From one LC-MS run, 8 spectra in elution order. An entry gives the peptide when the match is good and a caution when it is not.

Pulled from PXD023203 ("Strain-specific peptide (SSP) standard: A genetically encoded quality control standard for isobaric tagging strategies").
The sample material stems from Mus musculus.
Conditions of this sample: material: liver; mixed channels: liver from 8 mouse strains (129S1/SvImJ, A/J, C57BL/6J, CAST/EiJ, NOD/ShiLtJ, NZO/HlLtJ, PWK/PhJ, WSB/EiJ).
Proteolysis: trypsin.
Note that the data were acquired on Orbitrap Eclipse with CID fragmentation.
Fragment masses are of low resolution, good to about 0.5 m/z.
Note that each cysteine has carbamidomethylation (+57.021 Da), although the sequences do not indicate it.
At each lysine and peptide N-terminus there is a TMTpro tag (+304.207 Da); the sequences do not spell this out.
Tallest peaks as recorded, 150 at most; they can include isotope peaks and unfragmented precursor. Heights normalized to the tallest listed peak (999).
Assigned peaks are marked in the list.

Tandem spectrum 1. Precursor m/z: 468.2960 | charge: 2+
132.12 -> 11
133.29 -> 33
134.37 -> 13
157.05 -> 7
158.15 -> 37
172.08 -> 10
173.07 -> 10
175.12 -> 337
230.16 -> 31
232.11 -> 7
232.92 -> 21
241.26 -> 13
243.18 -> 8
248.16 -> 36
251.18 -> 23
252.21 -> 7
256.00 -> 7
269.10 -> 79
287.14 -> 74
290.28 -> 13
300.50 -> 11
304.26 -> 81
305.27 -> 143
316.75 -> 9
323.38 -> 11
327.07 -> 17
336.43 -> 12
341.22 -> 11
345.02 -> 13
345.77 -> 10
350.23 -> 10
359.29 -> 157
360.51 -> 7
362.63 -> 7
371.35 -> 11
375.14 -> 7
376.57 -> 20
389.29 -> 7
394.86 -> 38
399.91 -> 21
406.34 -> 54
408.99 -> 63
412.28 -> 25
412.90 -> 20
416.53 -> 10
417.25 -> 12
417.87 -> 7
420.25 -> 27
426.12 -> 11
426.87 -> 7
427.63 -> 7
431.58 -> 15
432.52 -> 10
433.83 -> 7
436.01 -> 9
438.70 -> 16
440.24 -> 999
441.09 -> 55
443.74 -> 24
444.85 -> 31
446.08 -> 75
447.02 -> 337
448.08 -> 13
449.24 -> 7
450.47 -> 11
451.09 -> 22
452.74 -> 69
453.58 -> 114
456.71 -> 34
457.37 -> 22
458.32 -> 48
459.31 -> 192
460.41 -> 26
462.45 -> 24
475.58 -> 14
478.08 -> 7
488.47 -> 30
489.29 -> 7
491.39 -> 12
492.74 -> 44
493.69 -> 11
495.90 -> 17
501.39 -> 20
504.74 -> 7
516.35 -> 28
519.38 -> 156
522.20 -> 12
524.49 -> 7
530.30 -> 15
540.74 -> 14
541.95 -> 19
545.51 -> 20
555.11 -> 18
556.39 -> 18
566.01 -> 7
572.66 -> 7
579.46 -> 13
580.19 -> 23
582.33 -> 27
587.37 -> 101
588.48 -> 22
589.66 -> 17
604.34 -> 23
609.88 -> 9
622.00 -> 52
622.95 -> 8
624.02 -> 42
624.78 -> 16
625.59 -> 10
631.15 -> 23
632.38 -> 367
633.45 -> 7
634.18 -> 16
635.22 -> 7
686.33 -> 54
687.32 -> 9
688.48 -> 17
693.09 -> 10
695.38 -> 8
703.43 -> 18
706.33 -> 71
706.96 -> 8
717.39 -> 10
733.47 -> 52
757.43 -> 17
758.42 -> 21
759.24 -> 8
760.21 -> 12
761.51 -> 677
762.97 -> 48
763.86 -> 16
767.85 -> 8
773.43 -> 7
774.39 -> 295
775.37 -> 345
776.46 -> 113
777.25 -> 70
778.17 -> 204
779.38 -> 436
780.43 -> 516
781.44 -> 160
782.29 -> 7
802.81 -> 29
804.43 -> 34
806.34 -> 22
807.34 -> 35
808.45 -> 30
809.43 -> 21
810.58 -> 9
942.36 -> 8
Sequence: no confident match

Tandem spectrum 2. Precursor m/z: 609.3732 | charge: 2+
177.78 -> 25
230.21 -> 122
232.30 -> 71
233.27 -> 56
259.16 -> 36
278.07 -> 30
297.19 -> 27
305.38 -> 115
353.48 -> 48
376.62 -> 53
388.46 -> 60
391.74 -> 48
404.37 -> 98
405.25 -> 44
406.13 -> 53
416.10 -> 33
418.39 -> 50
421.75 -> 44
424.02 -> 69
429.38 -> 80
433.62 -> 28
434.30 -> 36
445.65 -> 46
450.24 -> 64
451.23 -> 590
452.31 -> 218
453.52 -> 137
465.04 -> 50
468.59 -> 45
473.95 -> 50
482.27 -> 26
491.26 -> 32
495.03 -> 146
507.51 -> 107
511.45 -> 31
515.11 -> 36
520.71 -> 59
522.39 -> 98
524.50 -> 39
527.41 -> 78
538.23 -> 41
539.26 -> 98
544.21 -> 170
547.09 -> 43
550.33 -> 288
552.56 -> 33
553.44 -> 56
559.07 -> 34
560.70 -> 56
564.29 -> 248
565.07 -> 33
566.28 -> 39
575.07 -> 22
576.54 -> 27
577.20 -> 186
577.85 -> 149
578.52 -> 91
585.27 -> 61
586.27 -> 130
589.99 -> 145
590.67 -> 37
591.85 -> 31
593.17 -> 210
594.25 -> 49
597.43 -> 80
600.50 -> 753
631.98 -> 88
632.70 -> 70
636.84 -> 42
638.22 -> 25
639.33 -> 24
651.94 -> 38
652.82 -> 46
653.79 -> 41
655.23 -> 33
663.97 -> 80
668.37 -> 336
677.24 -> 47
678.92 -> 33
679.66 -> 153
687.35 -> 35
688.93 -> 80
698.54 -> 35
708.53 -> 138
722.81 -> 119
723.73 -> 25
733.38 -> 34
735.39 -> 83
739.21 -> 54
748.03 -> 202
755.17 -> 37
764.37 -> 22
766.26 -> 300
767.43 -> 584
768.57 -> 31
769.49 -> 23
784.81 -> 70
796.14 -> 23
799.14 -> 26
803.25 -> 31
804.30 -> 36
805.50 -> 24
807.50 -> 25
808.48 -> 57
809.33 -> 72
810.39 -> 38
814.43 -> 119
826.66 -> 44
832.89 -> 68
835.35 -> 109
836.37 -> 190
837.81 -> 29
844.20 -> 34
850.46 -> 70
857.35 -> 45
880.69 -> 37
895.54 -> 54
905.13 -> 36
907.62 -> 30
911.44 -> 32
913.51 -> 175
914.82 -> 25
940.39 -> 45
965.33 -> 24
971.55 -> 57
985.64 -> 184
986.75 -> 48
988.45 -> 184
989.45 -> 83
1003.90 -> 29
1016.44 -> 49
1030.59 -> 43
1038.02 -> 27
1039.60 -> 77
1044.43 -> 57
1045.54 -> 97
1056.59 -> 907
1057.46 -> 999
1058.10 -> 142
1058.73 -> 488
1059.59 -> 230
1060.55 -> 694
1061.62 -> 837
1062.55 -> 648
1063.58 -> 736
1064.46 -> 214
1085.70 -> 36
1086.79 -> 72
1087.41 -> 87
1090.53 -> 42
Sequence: none found

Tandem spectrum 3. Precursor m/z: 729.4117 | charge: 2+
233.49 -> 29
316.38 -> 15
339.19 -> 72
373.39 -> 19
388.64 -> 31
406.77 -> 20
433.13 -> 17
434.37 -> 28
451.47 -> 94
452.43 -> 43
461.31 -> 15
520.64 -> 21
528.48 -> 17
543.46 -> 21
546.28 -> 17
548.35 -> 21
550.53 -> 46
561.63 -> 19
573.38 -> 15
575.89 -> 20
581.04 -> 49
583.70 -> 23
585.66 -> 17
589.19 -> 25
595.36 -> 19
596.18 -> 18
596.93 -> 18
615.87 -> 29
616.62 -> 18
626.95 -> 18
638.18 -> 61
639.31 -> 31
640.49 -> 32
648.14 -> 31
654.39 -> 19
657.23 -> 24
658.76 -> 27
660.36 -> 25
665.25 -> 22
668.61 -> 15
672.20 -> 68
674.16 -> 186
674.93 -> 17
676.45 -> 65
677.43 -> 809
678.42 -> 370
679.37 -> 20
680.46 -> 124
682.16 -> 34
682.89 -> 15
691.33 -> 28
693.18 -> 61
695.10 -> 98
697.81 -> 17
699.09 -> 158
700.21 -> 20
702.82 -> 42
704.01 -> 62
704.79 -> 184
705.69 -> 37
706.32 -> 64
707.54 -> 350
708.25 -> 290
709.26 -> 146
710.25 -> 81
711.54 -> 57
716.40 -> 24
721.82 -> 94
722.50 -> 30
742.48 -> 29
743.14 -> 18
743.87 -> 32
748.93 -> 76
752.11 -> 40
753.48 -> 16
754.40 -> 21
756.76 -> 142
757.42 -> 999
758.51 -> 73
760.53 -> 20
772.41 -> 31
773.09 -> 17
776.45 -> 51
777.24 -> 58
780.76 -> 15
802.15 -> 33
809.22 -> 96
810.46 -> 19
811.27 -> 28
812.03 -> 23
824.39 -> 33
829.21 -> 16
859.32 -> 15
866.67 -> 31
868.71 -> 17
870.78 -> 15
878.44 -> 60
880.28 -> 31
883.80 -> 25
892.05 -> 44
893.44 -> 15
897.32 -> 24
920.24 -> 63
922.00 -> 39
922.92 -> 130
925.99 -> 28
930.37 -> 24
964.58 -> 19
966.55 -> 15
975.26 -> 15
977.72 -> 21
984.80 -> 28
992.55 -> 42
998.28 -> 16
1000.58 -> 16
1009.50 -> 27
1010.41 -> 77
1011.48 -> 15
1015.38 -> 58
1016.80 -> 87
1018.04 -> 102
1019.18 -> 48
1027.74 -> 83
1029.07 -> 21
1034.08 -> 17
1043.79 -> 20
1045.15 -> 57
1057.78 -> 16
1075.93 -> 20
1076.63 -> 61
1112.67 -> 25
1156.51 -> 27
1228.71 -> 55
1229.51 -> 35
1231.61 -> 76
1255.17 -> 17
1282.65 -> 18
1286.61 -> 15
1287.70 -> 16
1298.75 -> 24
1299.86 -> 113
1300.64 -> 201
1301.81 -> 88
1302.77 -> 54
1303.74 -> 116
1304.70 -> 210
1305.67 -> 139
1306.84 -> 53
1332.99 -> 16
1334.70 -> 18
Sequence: no confident match

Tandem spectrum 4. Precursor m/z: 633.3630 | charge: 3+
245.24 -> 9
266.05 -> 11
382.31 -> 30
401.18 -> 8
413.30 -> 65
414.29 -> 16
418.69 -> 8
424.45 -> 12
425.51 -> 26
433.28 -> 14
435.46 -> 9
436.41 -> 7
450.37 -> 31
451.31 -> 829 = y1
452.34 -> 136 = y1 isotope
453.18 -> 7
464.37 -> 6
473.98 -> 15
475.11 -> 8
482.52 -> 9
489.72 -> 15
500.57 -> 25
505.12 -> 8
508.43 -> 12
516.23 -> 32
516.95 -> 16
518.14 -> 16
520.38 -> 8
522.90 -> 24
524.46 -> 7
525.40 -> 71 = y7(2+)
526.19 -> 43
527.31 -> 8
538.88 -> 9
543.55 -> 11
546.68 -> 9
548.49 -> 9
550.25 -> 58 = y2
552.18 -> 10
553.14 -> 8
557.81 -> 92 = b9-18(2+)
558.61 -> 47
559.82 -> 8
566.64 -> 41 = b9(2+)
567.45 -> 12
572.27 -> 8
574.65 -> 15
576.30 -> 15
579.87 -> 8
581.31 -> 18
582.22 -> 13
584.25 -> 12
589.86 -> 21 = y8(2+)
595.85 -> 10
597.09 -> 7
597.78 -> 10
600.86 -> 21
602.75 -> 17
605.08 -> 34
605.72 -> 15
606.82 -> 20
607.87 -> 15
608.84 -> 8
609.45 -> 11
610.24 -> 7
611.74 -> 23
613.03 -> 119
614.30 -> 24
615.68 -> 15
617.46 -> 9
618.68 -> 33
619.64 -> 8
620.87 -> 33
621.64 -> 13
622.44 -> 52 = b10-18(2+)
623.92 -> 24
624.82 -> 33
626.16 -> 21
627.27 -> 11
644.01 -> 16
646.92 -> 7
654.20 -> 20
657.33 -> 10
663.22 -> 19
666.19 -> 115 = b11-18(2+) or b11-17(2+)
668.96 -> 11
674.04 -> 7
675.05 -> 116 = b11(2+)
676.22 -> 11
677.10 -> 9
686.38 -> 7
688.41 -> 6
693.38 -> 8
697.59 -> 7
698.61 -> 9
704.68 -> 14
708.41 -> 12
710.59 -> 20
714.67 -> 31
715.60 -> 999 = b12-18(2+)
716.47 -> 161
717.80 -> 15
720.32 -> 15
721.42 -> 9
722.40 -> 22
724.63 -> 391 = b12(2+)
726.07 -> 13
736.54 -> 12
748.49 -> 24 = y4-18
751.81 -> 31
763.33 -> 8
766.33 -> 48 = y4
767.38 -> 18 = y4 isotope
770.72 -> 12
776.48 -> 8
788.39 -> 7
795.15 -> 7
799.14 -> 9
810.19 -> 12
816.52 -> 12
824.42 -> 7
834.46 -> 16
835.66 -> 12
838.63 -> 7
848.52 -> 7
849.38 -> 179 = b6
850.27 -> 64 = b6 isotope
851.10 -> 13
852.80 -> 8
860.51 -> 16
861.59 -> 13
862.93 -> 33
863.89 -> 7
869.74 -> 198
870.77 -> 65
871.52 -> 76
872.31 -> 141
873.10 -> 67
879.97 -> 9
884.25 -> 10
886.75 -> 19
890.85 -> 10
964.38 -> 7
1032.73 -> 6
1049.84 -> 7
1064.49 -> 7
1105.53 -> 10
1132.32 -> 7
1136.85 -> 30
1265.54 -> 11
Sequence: SGSALEPSVESVK, 70%

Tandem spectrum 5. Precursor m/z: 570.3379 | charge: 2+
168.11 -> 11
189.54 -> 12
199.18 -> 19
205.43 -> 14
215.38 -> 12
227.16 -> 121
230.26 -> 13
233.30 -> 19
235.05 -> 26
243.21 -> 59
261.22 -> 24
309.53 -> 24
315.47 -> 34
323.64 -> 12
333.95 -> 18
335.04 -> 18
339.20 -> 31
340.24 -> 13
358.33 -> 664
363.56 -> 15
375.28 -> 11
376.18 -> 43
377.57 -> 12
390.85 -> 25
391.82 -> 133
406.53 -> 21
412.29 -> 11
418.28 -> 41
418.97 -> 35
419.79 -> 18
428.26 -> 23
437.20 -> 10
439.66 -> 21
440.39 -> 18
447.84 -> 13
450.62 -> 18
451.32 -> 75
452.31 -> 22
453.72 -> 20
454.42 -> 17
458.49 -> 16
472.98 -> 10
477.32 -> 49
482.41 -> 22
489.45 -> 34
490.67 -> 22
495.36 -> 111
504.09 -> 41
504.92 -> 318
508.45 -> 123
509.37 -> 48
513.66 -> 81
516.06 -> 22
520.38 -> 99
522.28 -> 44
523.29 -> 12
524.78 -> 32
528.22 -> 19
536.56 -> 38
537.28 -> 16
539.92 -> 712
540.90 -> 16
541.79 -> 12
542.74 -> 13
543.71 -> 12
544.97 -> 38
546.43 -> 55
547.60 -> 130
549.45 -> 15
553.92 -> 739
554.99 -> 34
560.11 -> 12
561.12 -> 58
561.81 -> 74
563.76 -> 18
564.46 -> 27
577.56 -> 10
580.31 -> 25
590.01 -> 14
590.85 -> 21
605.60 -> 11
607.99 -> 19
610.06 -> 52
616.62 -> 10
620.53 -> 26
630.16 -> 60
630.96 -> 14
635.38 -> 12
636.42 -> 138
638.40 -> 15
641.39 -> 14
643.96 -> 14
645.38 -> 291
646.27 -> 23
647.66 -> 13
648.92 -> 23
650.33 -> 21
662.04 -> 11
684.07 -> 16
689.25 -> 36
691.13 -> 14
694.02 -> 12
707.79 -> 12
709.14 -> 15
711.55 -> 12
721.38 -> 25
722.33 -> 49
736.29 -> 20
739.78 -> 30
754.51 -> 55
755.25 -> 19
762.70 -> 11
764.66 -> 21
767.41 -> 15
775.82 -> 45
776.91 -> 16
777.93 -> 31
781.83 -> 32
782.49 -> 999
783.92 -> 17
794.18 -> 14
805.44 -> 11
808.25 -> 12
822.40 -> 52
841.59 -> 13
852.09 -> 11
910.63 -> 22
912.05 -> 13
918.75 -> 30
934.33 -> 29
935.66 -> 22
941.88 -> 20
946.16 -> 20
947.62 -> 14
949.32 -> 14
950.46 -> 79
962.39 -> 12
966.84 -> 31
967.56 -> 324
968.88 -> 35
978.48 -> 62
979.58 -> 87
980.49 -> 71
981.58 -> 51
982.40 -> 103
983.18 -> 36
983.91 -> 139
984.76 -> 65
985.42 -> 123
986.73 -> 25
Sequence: not identified

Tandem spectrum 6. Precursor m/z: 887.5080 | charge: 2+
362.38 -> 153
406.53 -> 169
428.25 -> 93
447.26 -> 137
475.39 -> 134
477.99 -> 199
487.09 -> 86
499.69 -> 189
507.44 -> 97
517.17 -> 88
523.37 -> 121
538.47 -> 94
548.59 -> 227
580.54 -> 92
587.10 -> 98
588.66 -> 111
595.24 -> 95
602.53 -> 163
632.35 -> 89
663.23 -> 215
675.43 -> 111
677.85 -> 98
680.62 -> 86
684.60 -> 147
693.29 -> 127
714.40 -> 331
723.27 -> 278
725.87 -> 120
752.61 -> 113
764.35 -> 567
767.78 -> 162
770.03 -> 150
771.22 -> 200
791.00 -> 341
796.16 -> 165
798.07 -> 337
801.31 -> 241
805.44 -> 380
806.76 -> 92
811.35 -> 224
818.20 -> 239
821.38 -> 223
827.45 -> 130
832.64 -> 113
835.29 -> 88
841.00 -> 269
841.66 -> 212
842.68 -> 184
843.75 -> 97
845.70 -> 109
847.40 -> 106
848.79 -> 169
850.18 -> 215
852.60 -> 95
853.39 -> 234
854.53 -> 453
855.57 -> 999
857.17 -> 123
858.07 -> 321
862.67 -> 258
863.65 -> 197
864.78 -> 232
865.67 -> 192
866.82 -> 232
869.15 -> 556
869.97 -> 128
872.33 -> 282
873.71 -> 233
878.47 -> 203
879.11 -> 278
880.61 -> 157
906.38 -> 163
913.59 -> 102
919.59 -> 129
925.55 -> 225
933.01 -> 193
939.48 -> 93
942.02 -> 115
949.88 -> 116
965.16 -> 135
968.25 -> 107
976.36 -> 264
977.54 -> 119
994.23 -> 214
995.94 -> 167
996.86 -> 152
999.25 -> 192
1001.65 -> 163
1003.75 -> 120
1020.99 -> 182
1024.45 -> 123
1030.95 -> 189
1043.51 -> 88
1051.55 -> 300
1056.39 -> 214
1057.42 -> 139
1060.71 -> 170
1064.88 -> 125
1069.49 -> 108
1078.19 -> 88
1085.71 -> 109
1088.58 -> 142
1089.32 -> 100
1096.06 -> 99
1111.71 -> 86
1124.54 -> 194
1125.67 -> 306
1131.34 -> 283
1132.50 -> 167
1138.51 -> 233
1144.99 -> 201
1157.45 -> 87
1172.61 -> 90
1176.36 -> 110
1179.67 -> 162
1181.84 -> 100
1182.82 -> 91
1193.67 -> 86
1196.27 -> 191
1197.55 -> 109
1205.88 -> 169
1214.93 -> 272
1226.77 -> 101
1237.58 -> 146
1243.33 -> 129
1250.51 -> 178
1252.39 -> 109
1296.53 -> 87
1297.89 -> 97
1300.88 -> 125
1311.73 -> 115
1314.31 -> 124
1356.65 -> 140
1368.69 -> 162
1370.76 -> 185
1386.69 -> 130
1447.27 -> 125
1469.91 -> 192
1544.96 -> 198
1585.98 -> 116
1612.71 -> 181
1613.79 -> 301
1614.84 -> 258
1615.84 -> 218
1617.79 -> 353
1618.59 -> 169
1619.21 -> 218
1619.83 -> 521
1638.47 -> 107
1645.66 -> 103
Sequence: no reliable match

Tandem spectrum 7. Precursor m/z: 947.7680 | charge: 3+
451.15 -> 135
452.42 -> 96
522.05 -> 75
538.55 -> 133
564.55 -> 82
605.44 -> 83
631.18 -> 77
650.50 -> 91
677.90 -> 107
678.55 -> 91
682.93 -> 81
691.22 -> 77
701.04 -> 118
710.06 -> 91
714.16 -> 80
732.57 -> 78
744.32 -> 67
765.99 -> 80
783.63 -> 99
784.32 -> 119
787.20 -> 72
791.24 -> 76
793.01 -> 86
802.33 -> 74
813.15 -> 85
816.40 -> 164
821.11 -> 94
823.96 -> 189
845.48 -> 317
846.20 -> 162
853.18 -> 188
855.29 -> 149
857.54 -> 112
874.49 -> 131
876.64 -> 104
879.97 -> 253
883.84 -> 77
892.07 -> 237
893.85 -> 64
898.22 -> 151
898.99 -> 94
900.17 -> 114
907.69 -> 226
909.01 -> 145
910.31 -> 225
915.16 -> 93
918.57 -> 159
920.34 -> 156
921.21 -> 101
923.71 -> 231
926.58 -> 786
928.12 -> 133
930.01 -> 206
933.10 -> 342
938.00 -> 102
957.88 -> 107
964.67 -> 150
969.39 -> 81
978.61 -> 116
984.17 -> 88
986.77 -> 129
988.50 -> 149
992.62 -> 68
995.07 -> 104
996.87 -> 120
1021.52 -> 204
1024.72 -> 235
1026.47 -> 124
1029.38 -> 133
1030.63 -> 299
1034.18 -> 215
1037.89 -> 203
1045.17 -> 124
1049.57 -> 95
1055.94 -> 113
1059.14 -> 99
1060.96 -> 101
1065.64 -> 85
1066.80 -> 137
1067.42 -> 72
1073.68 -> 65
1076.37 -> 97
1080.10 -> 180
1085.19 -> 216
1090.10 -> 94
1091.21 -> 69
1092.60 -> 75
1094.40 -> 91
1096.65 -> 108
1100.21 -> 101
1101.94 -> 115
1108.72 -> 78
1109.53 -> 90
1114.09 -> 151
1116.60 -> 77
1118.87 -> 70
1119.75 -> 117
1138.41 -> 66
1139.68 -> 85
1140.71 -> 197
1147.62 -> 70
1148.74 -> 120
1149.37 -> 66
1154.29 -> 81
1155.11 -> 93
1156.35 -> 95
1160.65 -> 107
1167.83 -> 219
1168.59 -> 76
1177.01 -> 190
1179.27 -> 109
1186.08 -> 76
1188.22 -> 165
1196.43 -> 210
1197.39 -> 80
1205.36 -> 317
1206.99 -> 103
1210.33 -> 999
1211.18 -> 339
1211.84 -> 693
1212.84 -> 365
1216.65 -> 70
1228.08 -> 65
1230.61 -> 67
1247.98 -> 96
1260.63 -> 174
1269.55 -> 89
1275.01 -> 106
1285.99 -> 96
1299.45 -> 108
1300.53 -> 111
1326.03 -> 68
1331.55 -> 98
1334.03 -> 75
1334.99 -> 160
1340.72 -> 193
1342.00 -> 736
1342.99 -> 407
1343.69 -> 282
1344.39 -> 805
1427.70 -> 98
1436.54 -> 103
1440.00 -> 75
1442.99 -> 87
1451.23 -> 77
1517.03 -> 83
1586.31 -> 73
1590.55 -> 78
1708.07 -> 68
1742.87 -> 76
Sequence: no confident match

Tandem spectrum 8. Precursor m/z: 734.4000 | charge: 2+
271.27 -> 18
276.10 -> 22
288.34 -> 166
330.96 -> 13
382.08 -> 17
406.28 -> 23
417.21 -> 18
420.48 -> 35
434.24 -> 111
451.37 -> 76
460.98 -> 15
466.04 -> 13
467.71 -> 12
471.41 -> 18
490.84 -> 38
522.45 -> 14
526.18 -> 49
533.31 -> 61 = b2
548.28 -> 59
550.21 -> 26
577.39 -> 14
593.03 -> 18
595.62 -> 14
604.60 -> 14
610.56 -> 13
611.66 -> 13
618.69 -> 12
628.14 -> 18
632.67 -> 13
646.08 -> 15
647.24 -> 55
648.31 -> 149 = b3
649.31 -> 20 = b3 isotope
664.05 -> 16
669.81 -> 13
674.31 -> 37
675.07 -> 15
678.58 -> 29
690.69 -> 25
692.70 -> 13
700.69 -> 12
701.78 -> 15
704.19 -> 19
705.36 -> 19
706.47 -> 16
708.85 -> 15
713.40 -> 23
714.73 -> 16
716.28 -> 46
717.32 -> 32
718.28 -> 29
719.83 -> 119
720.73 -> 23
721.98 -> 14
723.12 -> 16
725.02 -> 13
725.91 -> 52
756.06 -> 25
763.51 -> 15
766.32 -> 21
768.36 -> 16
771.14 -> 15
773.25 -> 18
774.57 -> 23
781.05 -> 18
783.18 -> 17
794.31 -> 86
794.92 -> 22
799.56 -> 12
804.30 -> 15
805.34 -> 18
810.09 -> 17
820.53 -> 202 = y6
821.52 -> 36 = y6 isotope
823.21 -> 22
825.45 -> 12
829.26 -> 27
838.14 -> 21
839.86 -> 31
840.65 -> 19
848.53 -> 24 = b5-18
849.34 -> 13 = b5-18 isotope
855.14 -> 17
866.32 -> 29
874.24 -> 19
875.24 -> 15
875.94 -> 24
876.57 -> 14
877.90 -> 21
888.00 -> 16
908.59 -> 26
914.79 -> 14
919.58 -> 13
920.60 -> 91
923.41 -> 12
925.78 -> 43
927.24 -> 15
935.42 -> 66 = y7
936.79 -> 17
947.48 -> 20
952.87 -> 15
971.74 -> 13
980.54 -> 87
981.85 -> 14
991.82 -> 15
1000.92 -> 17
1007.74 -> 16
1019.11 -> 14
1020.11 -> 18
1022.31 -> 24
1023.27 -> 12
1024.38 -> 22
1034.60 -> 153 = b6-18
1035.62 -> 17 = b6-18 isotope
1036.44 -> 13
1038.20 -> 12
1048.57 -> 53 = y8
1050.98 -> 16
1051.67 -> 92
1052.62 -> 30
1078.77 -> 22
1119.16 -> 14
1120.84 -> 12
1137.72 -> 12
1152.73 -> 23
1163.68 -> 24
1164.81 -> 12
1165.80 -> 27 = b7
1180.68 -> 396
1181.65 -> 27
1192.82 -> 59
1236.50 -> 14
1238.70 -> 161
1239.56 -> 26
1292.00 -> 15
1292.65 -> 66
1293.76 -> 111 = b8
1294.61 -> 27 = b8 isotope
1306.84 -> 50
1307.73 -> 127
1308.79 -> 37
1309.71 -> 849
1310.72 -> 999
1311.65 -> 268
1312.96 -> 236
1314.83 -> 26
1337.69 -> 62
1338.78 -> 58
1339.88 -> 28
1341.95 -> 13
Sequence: DIDAFWLQR, 85%